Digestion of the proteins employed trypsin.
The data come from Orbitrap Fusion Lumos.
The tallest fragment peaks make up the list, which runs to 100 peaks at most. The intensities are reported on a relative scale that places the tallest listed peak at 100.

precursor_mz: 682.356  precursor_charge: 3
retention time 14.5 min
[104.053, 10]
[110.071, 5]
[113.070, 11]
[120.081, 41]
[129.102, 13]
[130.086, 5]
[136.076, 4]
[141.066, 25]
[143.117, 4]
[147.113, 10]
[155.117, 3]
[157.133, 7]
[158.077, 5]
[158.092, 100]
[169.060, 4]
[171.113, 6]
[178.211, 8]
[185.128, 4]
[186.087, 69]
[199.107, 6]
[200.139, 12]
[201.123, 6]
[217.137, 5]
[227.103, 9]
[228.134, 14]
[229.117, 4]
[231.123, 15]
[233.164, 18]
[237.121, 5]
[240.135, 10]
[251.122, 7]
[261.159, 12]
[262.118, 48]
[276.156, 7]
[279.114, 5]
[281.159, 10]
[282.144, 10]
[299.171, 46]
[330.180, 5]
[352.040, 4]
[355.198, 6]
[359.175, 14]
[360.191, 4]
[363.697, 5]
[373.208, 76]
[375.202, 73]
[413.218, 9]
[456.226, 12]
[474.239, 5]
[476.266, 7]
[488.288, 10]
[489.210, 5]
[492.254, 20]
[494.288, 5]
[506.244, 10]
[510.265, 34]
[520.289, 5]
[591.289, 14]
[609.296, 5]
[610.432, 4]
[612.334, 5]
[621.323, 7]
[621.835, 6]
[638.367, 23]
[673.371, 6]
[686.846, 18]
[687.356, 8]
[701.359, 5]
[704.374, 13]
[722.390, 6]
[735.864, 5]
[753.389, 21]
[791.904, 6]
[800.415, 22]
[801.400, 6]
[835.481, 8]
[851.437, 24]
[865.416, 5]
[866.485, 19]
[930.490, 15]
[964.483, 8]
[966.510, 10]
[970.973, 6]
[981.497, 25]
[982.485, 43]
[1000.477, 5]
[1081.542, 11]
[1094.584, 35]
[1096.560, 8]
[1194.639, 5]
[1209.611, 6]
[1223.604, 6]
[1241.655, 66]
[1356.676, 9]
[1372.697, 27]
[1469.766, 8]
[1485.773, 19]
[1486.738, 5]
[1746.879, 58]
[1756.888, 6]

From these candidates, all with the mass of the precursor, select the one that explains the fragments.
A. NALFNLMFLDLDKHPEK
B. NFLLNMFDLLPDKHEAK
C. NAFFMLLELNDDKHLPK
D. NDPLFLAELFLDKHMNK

Option A, NALFNLMFLDLDKHPEK.

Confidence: 99%
Peaks accounted for: 104.05 is imm. M | 110.07 is imm. H | 120.08 is imm. F | 129.10 is y1-H2O | 130.09 is y1-NH3 | 147.11 is y1 | 157.13 is int AL-CO | 158.09 is a2 | 169.06 is b2-NH3 | 185.13 is int AL | 186.09 is b2 | 199.11 is int PE-CO | 200.14 is int NL-CO | 201.12 is int LD-CO | 227.10 is int PE | 228.13 is int NL | 229.12 is int LD | 233.16 is int LF-CO | 251.12 is int MF-CO | 261.16 is int LF | 262.12 is int FN | 276.16 is y2 | 279.11 is int MF | 281.16 is b3-H2O | 282.14 is b3-NH3 | 299.17 is b3 | 355.20 is y3-H2O | 359.18 is int NLM | 373.21 is y3 | 375.20 is int LFN | 488.29 is int LFNL | 492.25 is y4-H2O | 506.24 is int FNLM | 510.27 is y4 | 612.33 is y10-H2O(2+) | 621.32 is y10(2+) | 638.37 is y5 | 673.37 is b6 | 686.85 is y11(2+) | 753.39 is y6 | 791.90 is y13-NH3(2+) | 800.42 is y13(2+) | 866.49 is y7 | 930.49 is y15(2+) | 964.48 is y8-NH3 | 981.50 is y8 | 1094.58 is y9 | 1241.66 is y10 | 1372.70 is y11 | 1485.77 is y12 | 1746.88 is y14